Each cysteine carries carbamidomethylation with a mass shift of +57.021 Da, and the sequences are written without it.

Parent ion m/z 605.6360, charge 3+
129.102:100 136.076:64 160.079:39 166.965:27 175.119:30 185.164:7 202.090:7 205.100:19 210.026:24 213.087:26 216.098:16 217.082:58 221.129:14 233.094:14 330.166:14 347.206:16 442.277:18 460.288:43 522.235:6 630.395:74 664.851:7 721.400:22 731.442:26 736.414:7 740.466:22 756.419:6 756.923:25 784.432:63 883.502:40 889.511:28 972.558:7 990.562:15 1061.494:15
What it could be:
1) MTAATDAYTGTTGILATR - fairly high
Modifications: none | Calculated mass: 1813.8880 Da | Precursor mass error: -1.0 ppm | Intensity explained: 39% | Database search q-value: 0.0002 | Source protein: Flagellar hook-associated protein 2 (fliD, Q88ES7) | Position in protein: 371-388 | Taxon: Pseudomonas putida | Observed mass: 1813.886 Da | Residues the ladder does not order: M1-T2, A3-Y8, G10-T11, G13-I14, A16-T17
Identified fragments:
Imm-Y 136.076
y1 175.119
a2 205.100
b2 233.094
y3 347.206
y4-18 442.277
y4 460.288
y6 630.395
y7 731.442
y9 889.511
y10 990.562

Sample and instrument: Sample: Pseudomonas putida KT2440. Experimental condition: strain: PaW85 (KT2440 isogenic); material: whole cells; genotype: wild type; medium: M9 glucose + casamino acids; time: mid-log phase. Protease: trypsin. Spectra from LTQ Orbitrap XL.